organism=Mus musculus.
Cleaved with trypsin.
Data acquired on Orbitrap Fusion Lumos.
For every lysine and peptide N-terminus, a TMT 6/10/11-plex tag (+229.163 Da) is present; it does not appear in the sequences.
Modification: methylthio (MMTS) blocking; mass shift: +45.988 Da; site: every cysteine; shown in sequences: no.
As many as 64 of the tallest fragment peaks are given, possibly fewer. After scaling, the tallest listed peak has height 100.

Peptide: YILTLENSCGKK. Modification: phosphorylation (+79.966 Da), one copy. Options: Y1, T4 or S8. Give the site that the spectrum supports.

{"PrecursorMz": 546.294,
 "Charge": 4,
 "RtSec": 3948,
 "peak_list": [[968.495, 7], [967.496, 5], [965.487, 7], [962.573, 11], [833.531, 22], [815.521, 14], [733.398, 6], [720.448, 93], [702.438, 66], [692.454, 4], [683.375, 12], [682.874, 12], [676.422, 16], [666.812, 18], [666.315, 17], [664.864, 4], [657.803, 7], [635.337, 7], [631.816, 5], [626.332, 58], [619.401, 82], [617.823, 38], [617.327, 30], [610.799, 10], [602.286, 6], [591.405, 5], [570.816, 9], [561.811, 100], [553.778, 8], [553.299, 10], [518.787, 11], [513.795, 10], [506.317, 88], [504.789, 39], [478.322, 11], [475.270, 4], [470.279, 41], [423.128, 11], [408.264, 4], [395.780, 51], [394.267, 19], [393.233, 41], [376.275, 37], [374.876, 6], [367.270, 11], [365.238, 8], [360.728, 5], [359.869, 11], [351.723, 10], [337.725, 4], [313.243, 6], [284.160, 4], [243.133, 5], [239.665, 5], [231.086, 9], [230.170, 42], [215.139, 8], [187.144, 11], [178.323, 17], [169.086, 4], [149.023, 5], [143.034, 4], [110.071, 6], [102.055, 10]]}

Placement on S8 fits b4 at 720.448, b5 at 833.531 and b6 at 962.573; placement on T4 does not. With the modification on S8 there is a fit to b2 at 506.317, b3 at 619.401 and b4 at 720.448; with it on Y1 there is not. YILTLENS(ph)CGKK, modified at S8.

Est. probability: 0.99
Matched peaks: y6-98^2 561.811, b4 720.448, b2 506.317, b3 619.401, b4-18 702.438, y7-98^2 626.332, y3^2 395.780, cleaved tag 230.170, y4^2 470.279, b1 393.233, y5-98^2 504.789, y1 376.275, b5 833.531, y7-17^2 666.812, y7-18^2 666.315, b5-18 815.521, y8-98^2 iso1 683.375, y8-98^2 682.874, internal LT-28 187.144, a2 478.322, y2^2 367.270, b6 962.573, imm E 102.055, y6^2 610.799, y5^2 553.778, a1 365.238, internal LT 215.139, y6-17^2 602.286, y9-98^2 733.398, internal LE 243.133, a3 591.405, a4 692.454